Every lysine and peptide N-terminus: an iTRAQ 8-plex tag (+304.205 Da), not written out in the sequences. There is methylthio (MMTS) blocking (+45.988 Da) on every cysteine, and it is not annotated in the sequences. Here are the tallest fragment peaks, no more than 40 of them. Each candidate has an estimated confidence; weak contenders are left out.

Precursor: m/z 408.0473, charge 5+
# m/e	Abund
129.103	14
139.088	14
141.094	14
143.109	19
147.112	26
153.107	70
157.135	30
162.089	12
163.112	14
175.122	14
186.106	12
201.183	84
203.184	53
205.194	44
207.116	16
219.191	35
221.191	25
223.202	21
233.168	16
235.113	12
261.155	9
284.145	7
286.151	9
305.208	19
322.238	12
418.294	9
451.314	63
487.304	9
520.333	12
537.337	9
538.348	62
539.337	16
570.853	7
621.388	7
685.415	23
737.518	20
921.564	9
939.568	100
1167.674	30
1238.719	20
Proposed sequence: KSDVEAIFSK (0.99)
Monoisotopic mass: 2035.2082 Da
Mass error: -3.9 ppm
Intensity explained: 34%
Cleavages seen: 7 of 9
Observed mass: 2035.200 Da
Residues the ladder does not order: S2-D3, V4-E5
Annotation: 451.31 [y1] | 538.35 [y2] | 685.42 [y3] | 737.52 [b1] | 939.57 [b3] | 1167.67 [b5] | 1238.72 [b6] | 520.33 [y2-H2O] | 921.56 [b3-H2O]

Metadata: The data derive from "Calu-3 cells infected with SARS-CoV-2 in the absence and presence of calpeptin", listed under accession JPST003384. Source organism: Homo sapiens. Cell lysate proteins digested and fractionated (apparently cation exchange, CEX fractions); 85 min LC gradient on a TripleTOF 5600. Conditions of this sample: strain: Calu-3; material: cells. Digestion protease: trypsin. Run on TripleTOF 5600.